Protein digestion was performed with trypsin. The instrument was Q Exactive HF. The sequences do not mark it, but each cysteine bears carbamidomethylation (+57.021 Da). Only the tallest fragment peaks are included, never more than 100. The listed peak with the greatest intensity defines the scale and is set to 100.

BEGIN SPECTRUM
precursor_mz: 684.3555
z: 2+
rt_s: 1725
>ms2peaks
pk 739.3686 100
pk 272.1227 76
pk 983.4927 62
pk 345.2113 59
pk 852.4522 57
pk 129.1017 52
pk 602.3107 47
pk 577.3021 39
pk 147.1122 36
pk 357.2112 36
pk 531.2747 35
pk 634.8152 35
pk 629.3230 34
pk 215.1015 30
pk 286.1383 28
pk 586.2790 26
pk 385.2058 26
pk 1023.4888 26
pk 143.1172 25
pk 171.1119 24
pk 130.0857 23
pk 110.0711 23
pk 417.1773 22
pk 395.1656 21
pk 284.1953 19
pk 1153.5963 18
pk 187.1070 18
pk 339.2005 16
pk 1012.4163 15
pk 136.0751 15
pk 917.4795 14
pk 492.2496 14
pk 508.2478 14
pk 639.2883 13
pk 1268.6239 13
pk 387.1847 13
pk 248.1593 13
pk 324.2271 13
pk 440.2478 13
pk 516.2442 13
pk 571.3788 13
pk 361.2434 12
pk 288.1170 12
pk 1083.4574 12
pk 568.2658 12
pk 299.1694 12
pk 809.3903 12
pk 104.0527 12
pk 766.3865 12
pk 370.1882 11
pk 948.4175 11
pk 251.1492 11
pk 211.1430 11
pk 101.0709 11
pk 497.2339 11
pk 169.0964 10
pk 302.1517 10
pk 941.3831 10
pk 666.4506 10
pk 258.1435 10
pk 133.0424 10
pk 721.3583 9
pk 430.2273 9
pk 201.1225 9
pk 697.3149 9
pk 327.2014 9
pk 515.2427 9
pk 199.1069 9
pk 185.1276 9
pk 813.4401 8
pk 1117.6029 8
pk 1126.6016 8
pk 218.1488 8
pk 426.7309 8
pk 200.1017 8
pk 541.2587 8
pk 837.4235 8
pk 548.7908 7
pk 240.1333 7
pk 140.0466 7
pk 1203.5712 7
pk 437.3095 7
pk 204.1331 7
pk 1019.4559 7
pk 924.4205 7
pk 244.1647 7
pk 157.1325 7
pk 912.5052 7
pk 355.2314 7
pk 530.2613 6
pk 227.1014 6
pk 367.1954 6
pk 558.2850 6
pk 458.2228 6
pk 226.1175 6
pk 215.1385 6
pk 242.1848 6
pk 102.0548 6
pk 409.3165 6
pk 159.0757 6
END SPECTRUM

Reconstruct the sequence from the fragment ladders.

For the precursor at m/z 684.3555 in charge state 2+, the neutral mass is 1366.696 Da.

y series, read from the C-terminus, beginning at water plus a proton (19.018):
y1 147.1122: +128.0944 = K
y2 248.1593: +101.0471 = T
y3 345.2113: +97.0520 = P
y(n) 531.2747: +186.0634 = possibly W, or A + D, or E + G
y(n) 602.3107: +71.0360 = A
y(n) 739.3686: +137.0579 = H
y(n) 852.4522: +113.0836 = L/I
y(n) 983.4927: +131.0405 = M
y(n) 1153.5963: +170.1036 = possibly A + V, or G + L/I
y(n) 1268.6239: +115.0276 = D
Gap between the last y ion and the whole peptide (MH+): 99.08 = V

b series | from N-terminus | start H+ (1.007):
b2 215.1015: +214.0942 = possibly D + V
b3 272.1227: +57.0212 = G
b4 385.2058: +113.0831 = L/I
b5 516.2442: +131.0384 = M
b6 629.3230: +113.0788 = L/I
b7 766.3865: +137.0635 = H
b8 837.4235: +71.0370 = A
b(n) 1023.4888: +186.0653 = possibly W, or A + D, or E + G
Gap from the last b ion to MH+ - H2O: 326.20 = a gap of unknown composition

Reading, N- to C-terminus: VDGLMLHA<186.0653>PTK (unresolved stretches are given as masses). L is written for L/I.

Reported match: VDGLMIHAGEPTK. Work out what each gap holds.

GE accounts for the 186.0653 gap (calc. 186.064).
Total: 1366.691 Da calculated, 1366.696 Da from the precursor.

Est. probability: 99%
Fragment matches: 102.05 (imm(E)) | 104.05 (imm(M)) | 110.07 (imm(H)) | 129.10 (y1-H2O) | 130.09 (y1-NH3) | 143.12 (int(GL-CO)) | 147.11 (y1) | 171.11 (int(GL)) | 187.11 (a2) | 199.11 (int(PT)) | 215.10 (b2) | 227.10 (int(EP)) | 248.16 (y2) | 251.15 (int(IH)) | 272.12 (b3) | 286.14 (int(DGL)) | 302.15 (int(GLM)) | 327.20 (y3-H2O) | 345.21 (y3) | 357.21 (a4) | 367.20 (b4-H2O) | 370.19 (y7++) | 385.21 (b4) | 395.17 (int(HAGE)) | 417.18 (int(DGLM)) | 426.73 (y8++) | 492.25 (y9++) | 516.24 (b5) | 531.27 (y5) | 548.79 (y10++) | 577.30 (y11++) | 602.31 (y6) | 629.32 (b6) | 634.82 (y12++) | 721.36 (y7-H2O) | 739.37 (y7) | 766.39 (b7) | 837.42 (b8) | 852.45 (y8) | 983.49 (y9) | 1023.49 (b10) | 1153.60 (y11) | 1203.57 (b12-H2O) | 1268.62 (y12)